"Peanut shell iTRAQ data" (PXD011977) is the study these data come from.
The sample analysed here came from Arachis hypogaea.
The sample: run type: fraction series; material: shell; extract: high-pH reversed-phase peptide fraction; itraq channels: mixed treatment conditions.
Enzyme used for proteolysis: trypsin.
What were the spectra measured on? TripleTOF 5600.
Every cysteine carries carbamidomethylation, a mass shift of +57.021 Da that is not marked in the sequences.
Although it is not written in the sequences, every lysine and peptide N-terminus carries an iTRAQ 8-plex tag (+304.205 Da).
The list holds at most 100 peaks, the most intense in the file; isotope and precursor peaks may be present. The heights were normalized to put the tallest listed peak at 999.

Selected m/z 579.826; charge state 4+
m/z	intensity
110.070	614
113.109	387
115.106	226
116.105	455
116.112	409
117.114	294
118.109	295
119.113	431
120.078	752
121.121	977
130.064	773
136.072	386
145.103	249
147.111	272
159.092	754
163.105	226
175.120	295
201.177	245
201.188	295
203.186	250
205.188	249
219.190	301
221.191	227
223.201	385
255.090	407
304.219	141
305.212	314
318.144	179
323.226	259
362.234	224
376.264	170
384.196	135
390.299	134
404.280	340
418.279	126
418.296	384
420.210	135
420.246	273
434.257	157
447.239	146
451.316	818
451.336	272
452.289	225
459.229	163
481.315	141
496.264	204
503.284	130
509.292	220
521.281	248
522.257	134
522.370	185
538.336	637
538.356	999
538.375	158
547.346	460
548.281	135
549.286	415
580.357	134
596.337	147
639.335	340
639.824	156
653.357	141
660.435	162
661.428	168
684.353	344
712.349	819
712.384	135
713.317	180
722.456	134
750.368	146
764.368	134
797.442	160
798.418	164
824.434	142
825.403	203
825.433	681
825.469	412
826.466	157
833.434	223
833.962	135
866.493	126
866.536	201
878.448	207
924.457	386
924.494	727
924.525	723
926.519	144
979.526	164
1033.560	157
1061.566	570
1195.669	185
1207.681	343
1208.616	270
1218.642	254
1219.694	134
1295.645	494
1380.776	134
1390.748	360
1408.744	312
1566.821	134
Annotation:
451.32,y_1
538.36,y_2
420.25,b_1
549.29,b_2
712.35,b_3
825.43,b_4
924.49,b_5
1061.57,b_6
1208.62,b_7
1295.65,b_8
1408.74,b_9
833.43,b_11++
639.34,b_8-H2O++
1390.75,b_9-H2O
824.43,b_11-H2O++
521.28,a_2
684.35,a_3
1033.56,a_6
110.07,Imm-H
159.09,Imm-W
305.21,tag ion
113.11,reporter
115.11,reporter
116.11,reporter
116.11,reporter
117.11,reporter
118.11,reporter
119.11,reporter
121.12,reporter
Leading candidate: DEYIVHFSLWAISK
Confidence: 0.99
PTMs: only the fixed ones | Elemental formula: C96[13C]14H166N24[15N]2O28 | Calculated monoisotopic mass: 2315.2775 Da | Bonds covered: 12 of 13